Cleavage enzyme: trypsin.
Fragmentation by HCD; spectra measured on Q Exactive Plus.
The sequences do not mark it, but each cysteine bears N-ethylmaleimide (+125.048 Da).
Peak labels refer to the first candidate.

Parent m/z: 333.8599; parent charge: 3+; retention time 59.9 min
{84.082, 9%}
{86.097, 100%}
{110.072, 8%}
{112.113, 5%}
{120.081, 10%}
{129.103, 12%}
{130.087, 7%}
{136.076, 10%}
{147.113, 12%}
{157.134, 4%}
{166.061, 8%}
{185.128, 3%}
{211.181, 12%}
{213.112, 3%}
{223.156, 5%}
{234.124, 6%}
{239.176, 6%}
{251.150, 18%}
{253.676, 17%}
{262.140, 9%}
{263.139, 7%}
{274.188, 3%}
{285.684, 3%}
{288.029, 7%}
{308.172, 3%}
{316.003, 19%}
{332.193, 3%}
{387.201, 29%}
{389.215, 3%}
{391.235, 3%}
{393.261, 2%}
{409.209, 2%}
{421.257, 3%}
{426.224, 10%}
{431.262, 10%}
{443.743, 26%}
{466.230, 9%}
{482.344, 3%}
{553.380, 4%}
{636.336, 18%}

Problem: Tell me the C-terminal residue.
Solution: It is lysine (K).

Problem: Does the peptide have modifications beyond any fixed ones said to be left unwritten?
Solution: No, none to report.

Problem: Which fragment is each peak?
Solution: imm(K-NH3) 84.082 | imm(L/I) 86.097 | imm(H) 110.072 | imm(F) 120.081 | y1-H2O+ 129.103 | y1-NH3+ 130.087 | y1+ 147.113 | int(LH-CO) 223.156 | int(LH) 251.150 | y2+ 262.140 | int(LHG) 308.172 | y7++ 387.201 | a4+ 393.261 | y3+ 409.209 | b4+ 421.257 | y8++ 443.743 | y4+ 466.230 | y6+ 636.336

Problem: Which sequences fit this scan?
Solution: ILHGLGFDK [0.99]

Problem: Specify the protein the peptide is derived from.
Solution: ATP-binding cassette sub-family F member 2 (Dmel\CG9281, Q9VXR5), residues 201 to 209.

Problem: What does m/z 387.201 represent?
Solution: It is y7++ at m/z 387.201: the last 7 residues (HGLGFDK), charge 2+.

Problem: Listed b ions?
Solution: b4.

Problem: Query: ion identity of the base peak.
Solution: That peak, m/z 86.097, is imm(L/I): the immonium ion of leucine or isoleucine.